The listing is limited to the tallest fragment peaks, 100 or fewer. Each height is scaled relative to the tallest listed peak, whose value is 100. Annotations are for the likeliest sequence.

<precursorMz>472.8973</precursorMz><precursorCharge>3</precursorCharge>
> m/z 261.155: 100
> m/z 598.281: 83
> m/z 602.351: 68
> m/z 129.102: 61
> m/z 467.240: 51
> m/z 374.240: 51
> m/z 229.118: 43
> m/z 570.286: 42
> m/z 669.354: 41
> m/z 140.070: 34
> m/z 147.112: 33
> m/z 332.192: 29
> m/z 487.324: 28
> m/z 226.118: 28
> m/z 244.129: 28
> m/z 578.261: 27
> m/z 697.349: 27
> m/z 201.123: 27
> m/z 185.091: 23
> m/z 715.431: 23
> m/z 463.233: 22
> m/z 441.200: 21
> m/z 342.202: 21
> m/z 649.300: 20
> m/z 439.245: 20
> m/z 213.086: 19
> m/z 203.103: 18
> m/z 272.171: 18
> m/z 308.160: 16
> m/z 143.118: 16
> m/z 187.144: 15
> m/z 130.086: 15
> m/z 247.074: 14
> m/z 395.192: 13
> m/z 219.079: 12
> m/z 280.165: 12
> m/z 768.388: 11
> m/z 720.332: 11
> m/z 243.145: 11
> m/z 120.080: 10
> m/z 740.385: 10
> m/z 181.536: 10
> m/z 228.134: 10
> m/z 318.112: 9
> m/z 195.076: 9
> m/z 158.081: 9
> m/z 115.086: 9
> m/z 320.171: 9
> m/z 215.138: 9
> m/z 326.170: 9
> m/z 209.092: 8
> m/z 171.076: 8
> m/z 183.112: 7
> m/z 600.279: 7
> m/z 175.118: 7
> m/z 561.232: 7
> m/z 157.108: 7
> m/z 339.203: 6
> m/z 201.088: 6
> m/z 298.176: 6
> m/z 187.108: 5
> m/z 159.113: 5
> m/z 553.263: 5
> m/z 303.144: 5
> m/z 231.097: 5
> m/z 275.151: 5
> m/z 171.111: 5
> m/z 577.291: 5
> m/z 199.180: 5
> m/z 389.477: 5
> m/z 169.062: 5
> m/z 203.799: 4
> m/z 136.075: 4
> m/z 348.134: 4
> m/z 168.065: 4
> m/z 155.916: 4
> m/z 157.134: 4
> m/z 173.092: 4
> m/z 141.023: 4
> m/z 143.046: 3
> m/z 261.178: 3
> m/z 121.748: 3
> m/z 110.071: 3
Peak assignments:
ion	m/z
y1 +K	147.112
y2 +N	261.155
y3 +A	332.192
y4 +M	463.233
y5 +N(+0.98)	578.261
y6 +A	649.300
y7 +A	720.332
b2 +RY	320.171
b3 +F	467.240
b4 +M	598.281
b5 +V	697.349
b6 +A	768.388
y1-H2O	129.102
y1-NH3	130.086
y2-H2O	243.145
y2-NH3	244.129
y5-NH3	561.232
b2-NH3	303.144
a3	439.245
a4	570.286
a5	669.354
AN(+0.98)M internal	318.112
imm F	120.080
imm Y	136.075
ID: RYFMVAAN(+0.98)MANK
P(correct): 0.99
Mass error: +0.8 ppm | Intensity explained: 47% | Measured neutral mass: 1415.670 Da | Residues the ladder does not order: R1-Y2

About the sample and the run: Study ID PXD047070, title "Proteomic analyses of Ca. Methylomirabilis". The sample was taken from Methylomirabilis (SeqCode). Recorded for this sample: treatment: methane-dependent complete denitrification; method: LC-MS/MS data-dependent acquisition. The digestion used trypsin. Frag. method: HCD.